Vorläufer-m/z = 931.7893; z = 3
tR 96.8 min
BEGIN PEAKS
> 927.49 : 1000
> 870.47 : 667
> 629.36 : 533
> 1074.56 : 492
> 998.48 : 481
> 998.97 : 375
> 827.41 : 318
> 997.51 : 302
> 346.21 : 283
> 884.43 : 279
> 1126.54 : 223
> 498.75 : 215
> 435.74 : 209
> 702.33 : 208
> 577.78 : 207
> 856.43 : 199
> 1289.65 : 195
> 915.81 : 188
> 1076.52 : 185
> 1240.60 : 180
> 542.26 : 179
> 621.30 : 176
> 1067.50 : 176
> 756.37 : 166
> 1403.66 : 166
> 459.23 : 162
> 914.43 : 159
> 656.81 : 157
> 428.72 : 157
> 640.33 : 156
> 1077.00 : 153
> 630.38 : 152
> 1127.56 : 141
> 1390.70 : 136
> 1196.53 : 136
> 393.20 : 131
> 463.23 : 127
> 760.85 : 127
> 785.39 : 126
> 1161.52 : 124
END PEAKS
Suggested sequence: NHYLDLAGIENYTSQFGPGSPSVAQK
How sure: almost certain, 99%
PTMs: none | Calculated mass: 2792.3406 Da | Precursor mass error: +2.0 ppm | From protein: Protein naked cuticle homolog 1 (NKD1, Q969G9) | Protein positions: 257-282 | Neutral mass: 2792.346 Da
Labelled peaks: 346.21 y3, 435.74 y9^2+, 629.36 y6, 702.33 b12^2+, 756.37 b6, 827.41 b7, 856.43 a8, 870.47 y9, 884.43 b8, 927.49 y10, 997.51 b9, 1074.56 y11, 1240.60 b11, 1289.65 y13, 1390.70 y14, 1403.66 b12

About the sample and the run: The sample derives from Homo sapiens. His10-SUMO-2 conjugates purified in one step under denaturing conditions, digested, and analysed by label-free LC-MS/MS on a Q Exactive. Sample conditions: strain: U2OS; treatment: untreated; time: 0 h; extract: His10-SUMO-2 conjugate purification (denaturing). The protease here was trypsin. Spectra were acquired by HCD fragmentation.